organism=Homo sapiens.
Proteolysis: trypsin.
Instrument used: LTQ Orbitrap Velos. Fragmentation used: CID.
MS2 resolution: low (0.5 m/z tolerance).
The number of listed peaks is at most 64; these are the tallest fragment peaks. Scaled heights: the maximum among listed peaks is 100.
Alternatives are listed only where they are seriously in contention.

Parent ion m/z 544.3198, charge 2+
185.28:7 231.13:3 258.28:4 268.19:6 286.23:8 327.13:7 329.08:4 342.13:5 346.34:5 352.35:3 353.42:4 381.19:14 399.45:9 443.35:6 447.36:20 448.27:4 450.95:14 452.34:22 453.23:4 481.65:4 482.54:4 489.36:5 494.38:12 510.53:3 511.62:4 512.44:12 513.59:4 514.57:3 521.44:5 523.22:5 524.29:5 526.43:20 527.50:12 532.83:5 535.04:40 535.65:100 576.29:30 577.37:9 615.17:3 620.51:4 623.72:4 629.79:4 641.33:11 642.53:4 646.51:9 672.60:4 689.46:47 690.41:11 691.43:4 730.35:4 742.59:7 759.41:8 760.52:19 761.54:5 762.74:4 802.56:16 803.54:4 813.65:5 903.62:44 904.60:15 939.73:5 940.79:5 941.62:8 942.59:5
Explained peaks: 535.65 (precursor-H2O++), 689.46 (y6+), 903.62 (y8+), 576.29 (y5+), 452.34 (y8++), 447.36 (y4+), 802.56 (y7+), 904.60 (y8+ iso1), 381.19 (b4-H2O+), 512.44 (b5+), 494.38 (b5-H2O+), 690.41 (y6+ iso1), 641.33 (b6+), 399.45 (b4+), 577.37 (y5+ iso1), 286.23 (b3+), 941.62 (b9+), 185.28 (b2+), 742.59 (b7+), 268.19 (b3-H2O+), 346.34 (y3+), 813.65 (b8+), 942.59 (b9+ iso1), 513.59 (b5+ iso1), 448.27 (y4+ iso1), 803.54 (y7+ iso1)
Candidates: {"AITILETAQK": 0.99}
Mods: none | Error: -3.1 ppm | Intensity explained: 63% | Protein's organism: Homo sapiens | Peptide ends: one end was not made by the enzyme